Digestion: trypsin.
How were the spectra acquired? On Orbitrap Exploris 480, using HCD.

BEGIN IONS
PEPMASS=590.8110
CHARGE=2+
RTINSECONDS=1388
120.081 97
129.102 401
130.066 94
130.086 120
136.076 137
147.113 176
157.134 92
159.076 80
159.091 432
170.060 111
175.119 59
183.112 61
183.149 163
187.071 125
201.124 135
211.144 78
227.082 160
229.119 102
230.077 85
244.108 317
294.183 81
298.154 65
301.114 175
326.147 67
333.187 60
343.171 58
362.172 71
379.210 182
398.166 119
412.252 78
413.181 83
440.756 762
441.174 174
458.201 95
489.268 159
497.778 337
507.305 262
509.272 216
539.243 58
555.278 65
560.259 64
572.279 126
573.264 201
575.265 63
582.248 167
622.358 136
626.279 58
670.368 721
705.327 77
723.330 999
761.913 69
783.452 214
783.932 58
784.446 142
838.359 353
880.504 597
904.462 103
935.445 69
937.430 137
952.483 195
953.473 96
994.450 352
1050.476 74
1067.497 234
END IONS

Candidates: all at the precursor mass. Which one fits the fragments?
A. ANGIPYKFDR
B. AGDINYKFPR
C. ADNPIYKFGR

Candidate C.

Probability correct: 99%
Explained peaks: 440.756 (y7²⁺) | 670.368 (y5) | 880.504 (y7) | 497.778 (y8²⁺) | 507.305 (y4) | 783.452 (y6) | 379.210 (y3) | 301.114 (b3) | 489.268 (y8-NH3²⁺) | 136.076 (Imm-Y) | 187.071 (b2) | 398.166 (b4) | 120.081 (Imm-F) | 159.076 (a2) | 175.119 (y1)